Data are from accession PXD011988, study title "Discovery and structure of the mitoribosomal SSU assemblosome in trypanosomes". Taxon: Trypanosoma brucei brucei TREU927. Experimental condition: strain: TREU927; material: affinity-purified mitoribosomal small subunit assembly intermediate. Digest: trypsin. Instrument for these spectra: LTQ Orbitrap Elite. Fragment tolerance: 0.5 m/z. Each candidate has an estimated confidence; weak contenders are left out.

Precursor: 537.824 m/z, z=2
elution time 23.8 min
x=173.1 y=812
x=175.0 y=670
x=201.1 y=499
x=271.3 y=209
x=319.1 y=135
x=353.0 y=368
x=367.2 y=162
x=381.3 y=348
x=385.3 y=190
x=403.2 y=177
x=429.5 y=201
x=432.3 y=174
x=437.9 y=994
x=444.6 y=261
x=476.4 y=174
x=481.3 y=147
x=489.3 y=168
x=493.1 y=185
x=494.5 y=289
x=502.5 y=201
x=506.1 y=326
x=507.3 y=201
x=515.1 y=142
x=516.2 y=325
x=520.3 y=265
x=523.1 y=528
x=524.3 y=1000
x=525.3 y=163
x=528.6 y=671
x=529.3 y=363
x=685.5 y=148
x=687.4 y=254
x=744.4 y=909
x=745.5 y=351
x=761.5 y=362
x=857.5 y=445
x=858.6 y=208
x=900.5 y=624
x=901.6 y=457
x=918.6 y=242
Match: SLLGYPLRR
Match confidence: almost certain
Chemical formula: C49H83N15O12
Calculated monoisotopic mass: 1073.6346 Da
Explained intensity: 57%
Backbone bonds with an ion: 7 of 8
From protein: Uncharacterized protein (Tb10.61.0460, Q387T1)
Organism: Trypanosoma brucei
Marked peaks:
175.0: y1
271.3: y4^2
353.0: y5^2
761.5: y6
381.3: y6^2
437.9: y7^2
494.5: y8^2
201.1: b2
744.4: b7
900.5: b8
687.4: y5-17
516.2: b5-18
173.1: a2
528.6: prec-18^2
745.5: b7 isotope
901.6: b8 isotope